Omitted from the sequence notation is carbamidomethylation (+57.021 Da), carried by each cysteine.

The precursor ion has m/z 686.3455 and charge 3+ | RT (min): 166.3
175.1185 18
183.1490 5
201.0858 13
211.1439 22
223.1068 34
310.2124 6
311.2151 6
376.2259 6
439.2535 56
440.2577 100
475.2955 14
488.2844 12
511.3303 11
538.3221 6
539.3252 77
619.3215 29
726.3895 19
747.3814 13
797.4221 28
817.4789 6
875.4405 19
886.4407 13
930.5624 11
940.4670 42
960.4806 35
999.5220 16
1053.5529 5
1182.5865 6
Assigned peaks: 175.1185 (y1), 488.2844 (y4), 619.3215 (y5), 747.3814 (y6), 875.4405 (y7), 940.4670 (b8), 1053.5529 (b9), 1182.5865 (b10)
Candidate: LTRIPEDDLEQQMEALR
ID confidence: highly likely
PTMs: none
Calculated monoisotopic mass: 2056.0259 Da
Taxon: Pseudomonas putida
Neutral mass: 2056.015 Da

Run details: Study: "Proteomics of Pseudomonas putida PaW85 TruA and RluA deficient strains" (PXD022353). Origin (species): Pseudomonas putida KT2440. Digest: trypsin. Source instrument: LTQ Orbitrap XL.